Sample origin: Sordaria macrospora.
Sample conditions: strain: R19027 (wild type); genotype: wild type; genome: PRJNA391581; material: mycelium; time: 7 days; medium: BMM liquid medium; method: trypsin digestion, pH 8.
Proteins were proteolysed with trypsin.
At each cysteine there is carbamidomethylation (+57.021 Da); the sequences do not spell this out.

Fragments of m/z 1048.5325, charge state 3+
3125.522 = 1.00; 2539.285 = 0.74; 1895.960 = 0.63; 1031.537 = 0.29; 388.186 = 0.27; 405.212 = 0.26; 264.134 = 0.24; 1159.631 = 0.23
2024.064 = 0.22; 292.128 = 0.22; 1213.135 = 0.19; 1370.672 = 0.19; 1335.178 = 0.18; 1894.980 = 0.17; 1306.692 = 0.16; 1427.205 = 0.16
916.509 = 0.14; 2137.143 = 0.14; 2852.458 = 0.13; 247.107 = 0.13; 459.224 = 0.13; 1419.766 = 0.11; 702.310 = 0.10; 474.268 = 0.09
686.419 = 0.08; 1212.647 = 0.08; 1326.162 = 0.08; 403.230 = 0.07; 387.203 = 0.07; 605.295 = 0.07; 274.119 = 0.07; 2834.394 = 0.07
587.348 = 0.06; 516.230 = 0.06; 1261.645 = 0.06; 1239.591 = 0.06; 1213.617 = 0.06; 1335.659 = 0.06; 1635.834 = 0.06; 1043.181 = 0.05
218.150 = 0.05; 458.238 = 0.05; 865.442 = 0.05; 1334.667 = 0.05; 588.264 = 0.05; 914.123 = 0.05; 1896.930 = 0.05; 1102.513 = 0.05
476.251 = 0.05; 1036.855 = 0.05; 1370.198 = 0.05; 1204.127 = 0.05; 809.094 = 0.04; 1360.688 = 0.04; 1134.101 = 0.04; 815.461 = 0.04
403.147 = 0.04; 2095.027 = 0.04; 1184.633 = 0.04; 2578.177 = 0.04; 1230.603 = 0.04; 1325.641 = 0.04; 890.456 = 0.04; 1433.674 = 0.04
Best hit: QYLAEN(+0.98)GTEIKPYTDLFKDTEVLANAAK (weak)
Peak assignments: 218.150 is y2, 403.230 is y4, 474.268 is y5, 587.348 is y6, 686.419 is y7, 815.461 is y8, 916.509 is y9, 1031.537 is y10, 1159.631 is y11, 1306.692 is y12, 1419.766 is y13, 1895.960 is y17, 2024.064 is y18, 2137.143 is y19, 1212.647 is y22^2+, 2539.285 is y23, 1334.667 is y24^2+, 1370.198 is y25^2+, 2852.458 is y26, 292.128 is b2, 405.212 is b3, 476.251 is b4, 605.295 is b5, 1335.659 is b23^2+, 1204.127 is y22-NH3^2+, 1261.645 is y23-NH3^2+, 1326.162 is y24-NH3^2+, 274.119 is b2-H2O, 387.203 is b3-H2O, 388.186 is b3-NH3, 458.238 is b4-H2O, 459.224 is b4-NH3, 588.264 is b5-NH3, 702.310 is b6-H2O, 1102.513 is b10-H2O, 1230.603 is b11-H2O, 2095.027 is b18-H2O, 264.134 is a2, 403.147 is internal-EN(+0.98)GT